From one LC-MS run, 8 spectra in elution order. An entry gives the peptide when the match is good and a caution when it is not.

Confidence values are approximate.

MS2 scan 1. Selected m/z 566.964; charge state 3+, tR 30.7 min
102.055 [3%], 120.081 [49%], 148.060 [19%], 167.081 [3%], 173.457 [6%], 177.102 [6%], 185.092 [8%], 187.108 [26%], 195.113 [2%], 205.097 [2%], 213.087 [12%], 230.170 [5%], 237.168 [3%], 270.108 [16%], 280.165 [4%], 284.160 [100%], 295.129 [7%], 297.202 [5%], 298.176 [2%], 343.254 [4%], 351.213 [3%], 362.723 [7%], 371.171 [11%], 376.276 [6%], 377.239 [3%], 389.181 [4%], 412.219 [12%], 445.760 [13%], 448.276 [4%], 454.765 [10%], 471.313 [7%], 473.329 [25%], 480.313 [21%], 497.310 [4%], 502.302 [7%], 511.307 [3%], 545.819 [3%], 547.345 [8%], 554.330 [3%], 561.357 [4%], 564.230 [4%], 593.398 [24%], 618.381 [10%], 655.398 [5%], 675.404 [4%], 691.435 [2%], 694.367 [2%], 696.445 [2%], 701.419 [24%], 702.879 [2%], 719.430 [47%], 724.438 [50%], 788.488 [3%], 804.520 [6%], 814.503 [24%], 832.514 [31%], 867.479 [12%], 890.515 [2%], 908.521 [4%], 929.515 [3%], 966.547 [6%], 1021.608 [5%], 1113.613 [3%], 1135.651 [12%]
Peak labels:
  148.060 y(1)
  295.129 y(2)
  564.230 y(5)
  343.254 b(1)
  480.313 b(2)
  593.398 b(3)
  297.202 b(3)^2
  724.438 b(4)
  362.723 b(4)^2
  908.521 b(6)
  454.765 b(6)^2
  1021.608 b(7)
  511.307 b(7)^2
  1135.651 b(8)
  702.879 b(11)^2
  890.515 b(6)-18
  445.760 b(6)-18^2
  502.302 b(7)-18^2
  694.367 b(11)-17^2
  696.445 a(4)
  270.108 PDG internal
  280.165 PSL-18 internal
  298.176 PSL internal
  412.219 PSLN internal
  102.055 E immonium
  120.081 F immonium
  230.170 cleaved tag
What it could be:
* [+229.1629]-IHIMPSLNPDGFE, probability 99%
Theoretical neutral mass: 1697.8650 Da | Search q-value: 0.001 | Observed mass: 1697.870 Da

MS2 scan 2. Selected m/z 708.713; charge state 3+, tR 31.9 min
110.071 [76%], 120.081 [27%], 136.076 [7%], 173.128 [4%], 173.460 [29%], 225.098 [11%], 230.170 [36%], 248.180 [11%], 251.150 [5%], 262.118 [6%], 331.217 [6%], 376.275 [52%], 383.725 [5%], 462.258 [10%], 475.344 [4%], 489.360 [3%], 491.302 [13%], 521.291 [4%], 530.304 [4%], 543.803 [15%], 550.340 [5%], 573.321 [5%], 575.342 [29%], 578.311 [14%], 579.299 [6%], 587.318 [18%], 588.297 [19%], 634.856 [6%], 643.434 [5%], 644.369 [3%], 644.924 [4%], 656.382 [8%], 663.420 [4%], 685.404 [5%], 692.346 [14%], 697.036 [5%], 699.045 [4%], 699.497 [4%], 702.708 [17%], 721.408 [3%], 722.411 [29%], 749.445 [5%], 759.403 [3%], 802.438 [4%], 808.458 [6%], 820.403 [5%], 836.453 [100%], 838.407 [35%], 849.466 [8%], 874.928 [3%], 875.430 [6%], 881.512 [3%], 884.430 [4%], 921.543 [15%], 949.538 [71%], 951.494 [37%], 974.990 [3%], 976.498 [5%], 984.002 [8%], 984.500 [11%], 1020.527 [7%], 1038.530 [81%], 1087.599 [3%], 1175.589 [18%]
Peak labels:
  376.275 y(1)
  491.302 y(2)
  838.407 y(4)
  951.494 y(5)
  1038.530 y(6)
  1175.589 y(7)
  588.297 y(7)^2
  331.217 b(1)
  462.258 b(2)
  575.342 b(3)
  722.411 b(4)
  836.453 b(5)
  949.538 b(6)
  543.803 b(7)^2
  587.318 b(8)^2
  874.928 b(12)^2
  692.346 y(3)-17
  820.403 y(4)-18
  1020.527 y(6)-18
  578.311 b(8)-18^2
  634.856 b(9)-18^2
  808.458 a(5)
  921.543 a(6)
  702.708 parent-18^3
  225.098 HS internal
  251.150 IH internal
  262.118 FN internal
  110.071 H immonium
  120.081 F immonium
  230.170 cleaved tag
  875.430 b(12)^2+i
What it could be:
* [+229.1629]-TMLFNIHSLEW[+31.9898]DK[+229.1629], probability 90%
Theoretical neutral mass: 2123.1127 Da | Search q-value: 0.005 | Observed mass: 2123.117 Da

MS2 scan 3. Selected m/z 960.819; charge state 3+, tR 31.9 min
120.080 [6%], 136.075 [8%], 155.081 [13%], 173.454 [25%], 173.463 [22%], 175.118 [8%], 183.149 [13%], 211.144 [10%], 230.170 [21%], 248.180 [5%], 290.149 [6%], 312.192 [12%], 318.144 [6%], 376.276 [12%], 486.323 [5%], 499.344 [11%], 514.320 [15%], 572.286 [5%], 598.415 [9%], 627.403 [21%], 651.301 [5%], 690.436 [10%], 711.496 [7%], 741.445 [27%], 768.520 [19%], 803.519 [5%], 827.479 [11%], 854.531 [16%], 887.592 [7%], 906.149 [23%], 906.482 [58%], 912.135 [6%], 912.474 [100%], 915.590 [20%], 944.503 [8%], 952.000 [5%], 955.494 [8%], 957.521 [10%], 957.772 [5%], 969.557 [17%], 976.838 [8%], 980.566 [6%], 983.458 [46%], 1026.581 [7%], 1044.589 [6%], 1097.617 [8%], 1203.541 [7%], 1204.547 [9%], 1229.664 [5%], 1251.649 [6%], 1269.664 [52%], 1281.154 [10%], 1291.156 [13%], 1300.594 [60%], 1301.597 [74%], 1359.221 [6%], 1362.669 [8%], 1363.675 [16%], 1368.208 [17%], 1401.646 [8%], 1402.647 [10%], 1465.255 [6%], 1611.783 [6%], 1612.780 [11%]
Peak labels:
  175.118 y(1)
  572.286 y(4)
  983.458 y(8)
  1203.541 y(10)
  1300.594 y(11)
  1401.646 y(12)
  1611.783 y(14)
  514.320 b(3)
  627.403 b(4)
  741.445 b(5)
  854.531 b(6)
  969.557 b(7)
  1026.581 b(8)
  1097.617 b(9)
  1269.664 b(11)
  1251.649 b(11)-18
  486.323 a(3)
  312.192 PLT internal
  318.144 PGY internal
  136.075 Y immonium
  230.170 cleaved tag
  1204.547 y(10)+i
  1301.597 y(11)+i
  1402.647 y(12)+i
  1612.780 y(14)+i
What it could be:
* [+229.1629]-GNILNLN[+0.9840]GAGDPLTPGYPANEYAYR, probability 99%
Theoretical neutral mass: 2879.4293 Da | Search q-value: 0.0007 | Observed mass: 2879.435 Da

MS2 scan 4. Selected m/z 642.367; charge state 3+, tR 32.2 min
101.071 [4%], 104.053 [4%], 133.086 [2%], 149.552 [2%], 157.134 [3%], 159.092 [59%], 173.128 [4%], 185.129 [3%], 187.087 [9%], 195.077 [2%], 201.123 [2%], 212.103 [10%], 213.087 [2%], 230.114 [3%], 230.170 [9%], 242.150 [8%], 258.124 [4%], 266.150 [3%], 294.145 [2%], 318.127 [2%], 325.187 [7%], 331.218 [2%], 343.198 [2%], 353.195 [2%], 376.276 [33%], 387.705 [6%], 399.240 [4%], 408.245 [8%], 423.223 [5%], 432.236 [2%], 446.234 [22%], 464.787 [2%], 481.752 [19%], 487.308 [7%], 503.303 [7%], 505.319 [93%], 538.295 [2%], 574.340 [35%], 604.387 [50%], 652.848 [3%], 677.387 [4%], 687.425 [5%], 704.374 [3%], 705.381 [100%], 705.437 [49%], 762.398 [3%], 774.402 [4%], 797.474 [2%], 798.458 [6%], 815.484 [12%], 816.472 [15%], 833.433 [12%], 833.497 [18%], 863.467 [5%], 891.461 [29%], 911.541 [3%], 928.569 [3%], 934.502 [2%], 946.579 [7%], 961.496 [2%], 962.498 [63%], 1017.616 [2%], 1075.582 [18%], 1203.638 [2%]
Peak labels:
  376.276 y(1)
  505.319 y(2)
  604.387 y(3)
  705.437 y(4)
  833.497 y(5)
  946.579 y(6)
  1017.616 y(7)
  331.218 b(1)
  503.303 b(3)
  574.340 b(4)
  705.381 b(5)
  487.308 y(2)-18
  687.425 y(4)-18
  815.484 y(5)-18
  816.472 y(5)-17
  408.245 y(5)-18^2
  928.569 y(6)-18
  464.787 y(6)-18^2
  677.387 a(5)
  157.134 AL-28 internal
  173.128 TV-28 internal
  185.129 AL internal
  201.123 TV internal
  212.103 QT-18 internal
  230.114 QT internal
  242.150 LQ internal
  325.187 LQT-18 internal
  343.198 LQT internal
  101.071 Q immonium
  104.053 M immonium
  159.092 W immonium
  230.170 cleaved tag
What it could be:
* [+229.1629]-TTAAMW[+15.9949]ALQTVEK[+229.1629] via the M+1 peak, probability 90%
Theoretical neutral mass: 1923.0541 Da | Observed mass: 1924.079 Da (M+1 peak)

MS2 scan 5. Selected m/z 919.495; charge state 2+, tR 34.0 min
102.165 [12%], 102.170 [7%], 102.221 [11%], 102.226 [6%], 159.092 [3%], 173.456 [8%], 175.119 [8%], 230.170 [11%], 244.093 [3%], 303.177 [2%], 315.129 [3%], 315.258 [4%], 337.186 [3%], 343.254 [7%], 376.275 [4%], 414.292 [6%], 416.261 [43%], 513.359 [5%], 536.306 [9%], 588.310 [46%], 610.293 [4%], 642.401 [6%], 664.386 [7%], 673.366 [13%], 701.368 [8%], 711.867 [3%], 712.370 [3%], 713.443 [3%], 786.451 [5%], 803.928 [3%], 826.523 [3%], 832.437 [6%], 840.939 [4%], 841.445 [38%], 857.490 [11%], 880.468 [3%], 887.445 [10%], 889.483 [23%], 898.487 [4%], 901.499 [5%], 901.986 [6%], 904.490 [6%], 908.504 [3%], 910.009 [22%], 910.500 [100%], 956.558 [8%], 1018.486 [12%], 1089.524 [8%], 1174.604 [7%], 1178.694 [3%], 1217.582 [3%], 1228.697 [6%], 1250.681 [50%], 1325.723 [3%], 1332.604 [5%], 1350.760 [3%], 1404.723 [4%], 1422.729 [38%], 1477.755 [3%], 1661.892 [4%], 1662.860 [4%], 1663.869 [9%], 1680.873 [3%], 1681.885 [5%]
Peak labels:
  175.119 y(1)
  303.177 y(3)
  416.261 y(4)
  588.310 y(6)
  1174.604 y(12)
  343.254 b(1)
  414.292 b(2)
  513.359 b(3)
  664.386 b(4)
  1250.681 b(10)
  1422.729 b(12)
  1663.869 b(15)
  1404.723 b(12)-18
  315.258 a(1)
  230.170 cleaved tag
What it could be:
* [+229.1629]-LAVEALSSLDGDLAGR with a sodium ion in place of a proton (+21.982 Da) (unlocalised), probability 90%
Observed mass: 1836.975 Da

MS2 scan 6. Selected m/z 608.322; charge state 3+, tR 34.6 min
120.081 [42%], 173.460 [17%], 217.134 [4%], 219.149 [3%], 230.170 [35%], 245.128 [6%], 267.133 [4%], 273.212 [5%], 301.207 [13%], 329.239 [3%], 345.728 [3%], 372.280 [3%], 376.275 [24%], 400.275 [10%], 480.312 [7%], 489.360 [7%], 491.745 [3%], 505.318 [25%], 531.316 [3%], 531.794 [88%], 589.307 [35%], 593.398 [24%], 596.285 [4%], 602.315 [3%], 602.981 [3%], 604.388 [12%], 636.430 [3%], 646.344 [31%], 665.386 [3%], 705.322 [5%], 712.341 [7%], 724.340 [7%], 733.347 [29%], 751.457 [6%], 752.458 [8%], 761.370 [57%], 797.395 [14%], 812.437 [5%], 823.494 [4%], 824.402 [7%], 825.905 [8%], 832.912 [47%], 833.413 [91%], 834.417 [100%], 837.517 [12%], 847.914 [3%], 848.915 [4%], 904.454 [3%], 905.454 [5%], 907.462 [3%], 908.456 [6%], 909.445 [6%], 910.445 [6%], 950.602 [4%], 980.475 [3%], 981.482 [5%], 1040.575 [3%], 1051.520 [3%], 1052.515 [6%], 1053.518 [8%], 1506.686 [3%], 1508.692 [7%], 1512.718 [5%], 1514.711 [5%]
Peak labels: -
What it could be: no peptide assigned
Observed mass: 1821.944 Da

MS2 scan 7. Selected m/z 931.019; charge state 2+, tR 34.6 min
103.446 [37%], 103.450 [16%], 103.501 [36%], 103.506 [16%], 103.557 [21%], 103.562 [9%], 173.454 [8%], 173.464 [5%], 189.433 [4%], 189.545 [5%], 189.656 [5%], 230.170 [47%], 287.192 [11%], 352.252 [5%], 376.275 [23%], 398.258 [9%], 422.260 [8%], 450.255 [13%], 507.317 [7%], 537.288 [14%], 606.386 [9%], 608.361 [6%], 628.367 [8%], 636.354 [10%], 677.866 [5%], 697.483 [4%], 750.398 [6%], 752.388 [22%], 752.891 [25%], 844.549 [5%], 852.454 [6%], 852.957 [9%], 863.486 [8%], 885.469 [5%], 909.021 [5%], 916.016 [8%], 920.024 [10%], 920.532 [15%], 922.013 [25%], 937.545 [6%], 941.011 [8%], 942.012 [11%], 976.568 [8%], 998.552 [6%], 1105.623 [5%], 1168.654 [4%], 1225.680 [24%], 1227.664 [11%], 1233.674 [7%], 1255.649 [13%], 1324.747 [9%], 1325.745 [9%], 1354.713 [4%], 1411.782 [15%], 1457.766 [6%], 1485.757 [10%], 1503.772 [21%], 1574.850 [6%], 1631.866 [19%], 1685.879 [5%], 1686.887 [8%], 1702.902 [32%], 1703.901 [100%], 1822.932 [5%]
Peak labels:
  376.275 y(1)
  507.317 y(2)
  606.386 y(3)
  885.469 y(5)
  998.552 y(6)
  1168.654 y(8)
  1225.680 y(9)
  1324.747 y(10)
  1411.782 y(11)
  1574.850 y(12)
  287.192 b(1)
  450.255 b(2)
  537.288 b(3)
  636.354 b(4)
  750.398 b(6)
  863.486 b(7)
  976.568 b(8)
  1255.649 b(10)
  1354.713 b(11)
  1485.757 b(12)
  422.260 a(2)
  608.361 a(4)
  1457.766 a(12)
  922.013 parent-18^2
  230.170 cleaved tag
  1325.745 y(10)+i
What it could be:
* [+229.1629]-GYSVGGLLQEVMK[+229.1629] and a sodium ion in place of a proton (+21.982 Da), position not fixed by the fragments, probability 90%
Observed mass: 1860.023 Da

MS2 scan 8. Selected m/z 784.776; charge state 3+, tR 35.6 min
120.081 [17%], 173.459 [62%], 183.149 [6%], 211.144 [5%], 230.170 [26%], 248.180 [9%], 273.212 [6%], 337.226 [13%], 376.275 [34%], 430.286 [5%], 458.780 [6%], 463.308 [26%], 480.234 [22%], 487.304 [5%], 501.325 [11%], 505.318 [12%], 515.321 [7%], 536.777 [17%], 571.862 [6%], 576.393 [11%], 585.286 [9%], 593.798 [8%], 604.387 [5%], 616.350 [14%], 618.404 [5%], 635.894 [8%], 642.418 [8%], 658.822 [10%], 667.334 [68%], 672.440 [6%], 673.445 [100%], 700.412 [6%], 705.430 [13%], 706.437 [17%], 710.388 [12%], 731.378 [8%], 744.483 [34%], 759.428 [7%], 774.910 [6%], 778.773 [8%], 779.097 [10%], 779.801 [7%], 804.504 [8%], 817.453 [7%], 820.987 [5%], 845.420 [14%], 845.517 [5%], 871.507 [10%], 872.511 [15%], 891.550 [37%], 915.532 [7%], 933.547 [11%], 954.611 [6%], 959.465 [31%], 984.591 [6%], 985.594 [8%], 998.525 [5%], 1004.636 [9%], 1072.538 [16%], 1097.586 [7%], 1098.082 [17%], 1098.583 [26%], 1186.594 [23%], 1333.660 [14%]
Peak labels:
  376.275 y(1)
  505.318 y(2)
  618.404 y(3)
  705.430 y(4)
  804.504 y(5)
  933.547 y(6)
  871.507 b(6)
  984.591 b(7)
  487.304 y(2)-18
  915.532 y(6)-18
  817.453 y(13)-18^2
  778.773 parent-18^3
  779.097 parent-17^3
  230.170 cleaved tag
What it could be:
* [+229.1629]-TELQGLIGQLDEVSLEK[+229.1629] with a sodium ion in place of a proton (+21.982 Da); the site is not settled, probability 40%
Observed mass: 2351.306 Da

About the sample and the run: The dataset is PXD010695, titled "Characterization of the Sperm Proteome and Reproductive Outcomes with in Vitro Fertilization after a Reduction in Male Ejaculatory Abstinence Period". The sample originates from Homo sapiens. The peptides result from digestion with trypsin. Instrument: Orbitrap Fusion; fragmentation: HCD.